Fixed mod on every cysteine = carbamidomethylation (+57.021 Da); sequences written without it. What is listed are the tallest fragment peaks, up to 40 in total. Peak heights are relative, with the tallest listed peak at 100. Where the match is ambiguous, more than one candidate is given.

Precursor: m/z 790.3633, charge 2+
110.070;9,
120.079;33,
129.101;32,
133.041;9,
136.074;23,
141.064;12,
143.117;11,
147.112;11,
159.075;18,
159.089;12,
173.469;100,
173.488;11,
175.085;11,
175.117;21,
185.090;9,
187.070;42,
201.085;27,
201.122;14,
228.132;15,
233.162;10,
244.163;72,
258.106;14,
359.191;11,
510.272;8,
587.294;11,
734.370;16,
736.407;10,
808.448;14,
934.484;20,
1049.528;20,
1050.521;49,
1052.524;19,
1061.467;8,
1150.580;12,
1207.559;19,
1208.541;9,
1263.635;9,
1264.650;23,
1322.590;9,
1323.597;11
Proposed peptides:
* GEADGTDSLFDLDPK (99%)
Formula: C67H102N16O28; Monoisotopic mass: 1578.7049 Da; Error: +4.5 ppm; Share of listed intensity explained: 40%; Bond coverage: 9 of 14; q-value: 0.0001; Observed mass: 1578.712 Da; Order taken from the database: G1-E2, G5-D7, S8-L9, D11-L12
Annotation: {"147.112": "y1", "244.163": "y2", "359.191": "y3", "587.294": "y5", "734.370": "y6", "934.484": "y8", "1207.559": "y11", "1322.590": "y12", "187.070": "b2", "258.106": "b3", "129.101": "y1-H2O", "159.075": "a2", "120.079": "imm(F)", "1323.597": "y12 isotope"}

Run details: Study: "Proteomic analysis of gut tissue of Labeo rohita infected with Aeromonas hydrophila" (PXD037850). Origin (species): Labeo rohita. Sample details: material: intestine tissue; treatment: vehicle (PBS injection); time: 48 hours post infection. Digestion of the proteins employed trypsin. Mass spectrometer Orbitrap Fusion, fragmentation HCD.